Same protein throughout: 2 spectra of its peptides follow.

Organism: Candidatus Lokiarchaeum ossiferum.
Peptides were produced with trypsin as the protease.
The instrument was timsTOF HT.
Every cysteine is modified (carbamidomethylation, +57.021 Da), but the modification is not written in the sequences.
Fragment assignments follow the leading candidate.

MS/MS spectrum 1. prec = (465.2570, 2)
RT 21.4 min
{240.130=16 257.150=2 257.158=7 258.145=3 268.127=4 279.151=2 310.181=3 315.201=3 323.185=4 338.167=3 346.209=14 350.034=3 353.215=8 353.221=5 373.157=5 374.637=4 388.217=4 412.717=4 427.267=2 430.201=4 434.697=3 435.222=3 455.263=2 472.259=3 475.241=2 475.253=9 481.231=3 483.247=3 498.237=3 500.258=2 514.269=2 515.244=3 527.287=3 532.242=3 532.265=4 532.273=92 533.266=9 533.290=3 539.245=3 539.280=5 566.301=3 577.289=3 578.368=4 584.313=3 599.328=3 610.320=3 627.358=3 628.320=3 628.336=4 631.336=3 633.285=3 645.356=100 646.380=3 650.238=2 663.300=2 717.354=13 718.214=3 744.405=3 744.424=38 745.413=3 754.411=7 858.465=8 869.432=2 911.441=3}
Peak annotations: 346.209 = y3; 475.253 = y4; 532.273 = y5; 645.356 = y6; 323.185 = y6++; 744.424 = y7; 858.465 = y8; 455.263 = b5; 584.313 = b6; 258.145 = y2-NH3; 514.269 = y5-H2O; 515.244 = y5-NH3; 627.358 = y6-H2O; 628.336 = y6-NH3; 268.127 = b3-NH3; 566.301 = b6-H2O; 257.158 = a3; 427.267 = a5
Candidate sequences:
* ANVLGEAQK - secure, 99%

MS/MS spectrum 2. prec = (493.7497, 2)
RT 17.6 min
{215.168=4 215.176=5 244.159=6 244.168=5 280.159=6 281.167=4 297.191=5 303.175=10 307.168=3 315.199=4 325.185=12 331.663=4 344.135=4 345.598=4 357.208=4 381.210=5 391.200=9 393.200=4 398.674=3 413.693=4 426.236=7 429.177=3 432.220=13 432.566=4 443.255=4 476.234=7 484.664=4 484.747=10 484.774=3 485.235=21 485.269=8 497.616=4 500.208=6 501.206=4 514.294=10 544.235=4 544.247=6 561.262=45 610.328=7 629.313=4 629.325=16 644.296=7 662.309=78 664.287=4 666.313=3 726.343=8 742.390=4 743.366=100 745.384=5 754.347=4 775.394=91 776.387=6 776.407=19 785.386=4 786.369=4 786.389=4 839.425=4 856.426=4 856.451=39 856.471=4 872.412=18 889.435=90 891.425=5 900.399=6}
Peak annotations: 303.175 = y2; 432.220 = y3; 561.262 = y4; 662.309 = y5; 775.394 = y6; 889.435 = y7; 325.185 = b3; 426.236 = b4; 544.235 = y4-NH3; 644.296 = y5-H2O; 872.412 = y7-NH3; 666.313 = b6-H2O; 297.191 = a3; 484.747 = prec-H2O++; 485.235 = prec-NH3++
Candidate sequences:
* PNLTEEQR - secure, 99%

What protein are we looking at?
Immunoglobulin G-binding protein A (spa, P38507, Staphylococcus aureus).

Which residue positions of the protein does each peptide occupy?
ANVLGEAQK (76-84), PNLTEEQR (289-296).

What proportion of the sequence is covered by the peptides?
That is 17 of 508 residues, so 3%.